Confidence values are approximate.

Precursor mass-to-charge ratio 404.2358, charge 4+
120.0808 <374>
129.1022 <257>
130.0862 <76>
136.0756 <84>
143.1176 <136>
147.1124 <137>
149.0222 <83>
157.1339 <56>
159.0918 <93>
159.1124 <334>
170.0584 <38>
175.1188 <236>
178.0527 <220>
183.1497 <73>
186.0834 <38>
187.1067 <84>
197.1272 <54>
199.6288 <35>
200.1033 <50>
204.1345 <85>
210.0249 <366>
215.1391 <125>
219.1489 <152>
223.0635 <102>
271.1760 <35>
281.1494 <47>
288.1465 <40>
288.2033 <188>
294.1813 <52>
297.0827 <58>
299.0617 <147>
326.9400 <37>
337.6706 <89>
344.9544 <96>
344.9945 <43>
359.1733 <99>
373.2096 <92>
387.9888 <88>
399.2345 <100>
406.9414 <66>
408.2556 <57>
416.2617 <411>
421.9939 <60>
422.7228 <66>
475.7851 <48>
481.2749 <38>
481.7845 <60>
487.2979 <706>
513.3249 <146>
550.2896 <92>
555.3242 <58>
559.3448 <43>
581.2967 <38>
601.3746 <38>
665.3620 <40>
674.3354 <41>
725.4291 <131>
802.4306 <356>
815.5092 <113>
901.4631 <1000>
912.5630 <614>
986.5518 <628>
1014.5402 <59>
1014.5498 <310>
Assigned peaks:
175.1188  y1
271.1760  y2-NH3
288.2033  y2
337.6706  b6++
399.2345  y3-NH3
416.2617  y3
422.7228  b8++
487.2979  y4
674.3354  b6
901.4631  b9
986.5518  a10
1014.5498  b10
Top candidate: [Carbamidomethyl]-ALHGTHVAGIIAQIR [35%] / ALHGTH[Carbamidomethyl]VAGIIAQIR [20%] / ALH[Carbamidomethyl]GTHVAGIIAQIR [20%] / anything else [25%]
The site of the modification is ambiguous.
Observed mass: 1612.914 Da

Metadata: Origin (species): Flavobacterium johnsoniae. Recorded for this sample: strain: CJ1827 (streptomycin-resistant derivative of ATCC 17061); material: cell lysate; medium: Casitone Yeast Extract (CYE); extract: anti-GFP co-immunoprecipitation after DSSO cross-linking. Protein digestion was performed with trypsin. MS used: Q Exactive Plus. The software merged each recognised isotope cluster into one peak at charge 1.